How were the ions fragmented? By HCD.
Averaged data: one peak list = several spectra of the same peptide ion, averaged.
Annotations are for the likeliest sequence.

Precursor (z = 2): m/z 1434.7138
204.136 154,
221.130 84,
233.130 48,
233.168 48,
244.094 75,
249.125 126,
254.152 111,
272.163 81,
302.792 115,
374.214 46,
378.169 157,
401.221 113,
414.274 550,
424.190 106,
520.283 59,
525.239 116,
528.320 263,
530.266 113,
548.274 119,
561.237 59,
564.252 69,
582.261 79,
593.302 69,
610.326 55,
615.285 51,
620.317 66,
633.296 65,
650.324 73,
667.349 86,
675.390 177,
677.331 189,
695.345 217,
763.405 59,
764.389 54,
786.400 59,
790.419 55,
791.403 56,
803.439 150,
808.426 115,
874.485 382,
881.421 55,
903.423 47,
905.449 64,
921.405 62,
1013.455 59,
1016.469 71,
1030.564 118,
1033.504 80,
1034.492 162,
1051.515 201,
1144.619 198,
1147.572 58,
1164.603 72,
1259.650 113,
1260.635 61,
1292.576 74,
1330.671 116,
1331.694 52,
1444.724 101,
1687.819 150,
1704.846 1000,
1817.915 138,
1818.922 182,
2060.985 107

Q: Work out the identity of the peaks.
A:
  204.14 y2 +GK
  414.27 y4 +PL
  528.32 y5 +N
  675.39 y6 +F
  803.44 y7 +Q
  874.49 y8 +A
  1030.56 y10 +GV
  1144.62 y11 +N
  1259.65 y12 +D
  1330.67 y13 +A
  1444.72 y14 +N
  1704.85 y16 +PY
  1817.92 y17 +L
  272.16 b3 +GIT
  548.27 b5 +FE
  695.35 b6 +F
  808.43 b7 +I
  1051.52 b9 +NE
  1164.60 b10 +L
  1687.82 y16-NH3
  254.15 b3-H2O
  401.22 b4-H2O
  530.27 b5-H2O
  677.33 b6-H2O
  790.42 b7-H2O
  905.45 b8-NH3
  1033.50 b9-H2O
  1034.49 b9-NH3
  1147.57 b10-NH3
  520.28 a5
  667.35 a6
  221.13 internal-TF-CO
  244.09 internal-NE
  249.13 internal-TF
  374.21 internal-LPY
  378.17 internal-TFE
  424.19 internal-FEF
  525.24 internal-TFEF
  561.24 internal-PYNAD
  1260.64 y12 M+1
  1331.69 y13 M+1
  1818.92 y17 M+1

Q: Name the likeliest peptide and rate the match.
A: GITFEFINELPYNADNGVAQFNPLGK
Certainty: 0.99
Alternative assignments: none close

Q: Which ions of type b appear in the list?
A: b3, b5, b6, b7, b9 and b10.

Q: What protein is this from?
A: Uncharacterized GST-like protein YibF (yibF, P0ACA1), residues 23 to 48.

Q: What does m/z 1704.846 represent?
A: The peak at m/z 1704.846 is assigned to y16, which represents the last 16 residues (PYNADNGVAQFNPLGK), charge 1+.

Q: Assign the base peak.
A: The peak at m/z 1704.846 belongs to y16, i.e. the last 16 residues (PYNADNGVAQFNPLGK), charge 1+.